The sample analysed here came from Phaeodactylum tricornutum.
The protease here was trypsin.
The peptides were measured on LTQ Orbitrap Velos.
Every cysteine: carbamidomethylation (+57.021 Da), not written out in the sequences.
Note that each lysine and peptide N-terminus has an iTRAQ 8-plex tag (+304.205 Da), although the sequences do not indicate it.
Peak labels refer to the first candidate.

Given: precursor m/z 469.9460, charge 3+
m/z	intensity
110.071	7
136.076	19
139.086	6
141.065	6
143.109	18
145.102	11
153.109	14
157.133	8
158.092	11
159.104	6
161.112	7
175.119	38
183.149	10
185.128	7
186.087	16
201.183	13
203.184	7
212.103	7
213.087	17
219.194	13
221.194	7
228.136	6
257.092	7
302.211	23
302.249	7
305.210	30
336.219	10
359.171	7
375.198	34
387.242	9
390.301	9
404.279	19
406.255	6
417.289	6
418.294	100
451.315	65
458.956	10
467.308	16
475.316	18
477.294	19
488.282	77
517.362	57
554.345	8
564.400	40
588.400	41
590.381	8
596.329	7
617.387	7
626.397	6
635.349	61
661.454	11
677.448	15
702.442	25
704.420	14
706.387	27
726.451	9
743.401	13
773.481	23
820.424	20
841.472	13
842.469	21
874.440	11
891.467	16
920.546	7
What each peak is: 175.119 (y1) | 375.198 (y3) | 488.282 (y4) | 635.349 (y5) | 706.387 (y6) | 820.424 (y7) | 891.467 (y8) | 418.294 (b1) | 517.362 (b2) | 588.400 (b3) | 702.442 (b4) | 773.481 (b5) | 920.546 (b6) | 158.092 (y1-NH3) | 874.440 (y8-NH3) | 390.301 (a1) | 157.133 (internal LA-CO) | 185.128 (internal LA) | 186.087 (internal AN) | 305.210 (tag ion)
Potential peptides:
1) LVANAFLAQ(+0.98)R, firm, 98%
Formula: C57[13C]7H106N17[15N]O17
Theoretical neutral mass: 1406.8189 Da
Precursor mass error: -1.9 ppm
Matched intensity: 52%
Backbone bonds with an ion: 8 of 9
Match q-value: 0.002
Neutral mass: 1406.816 Da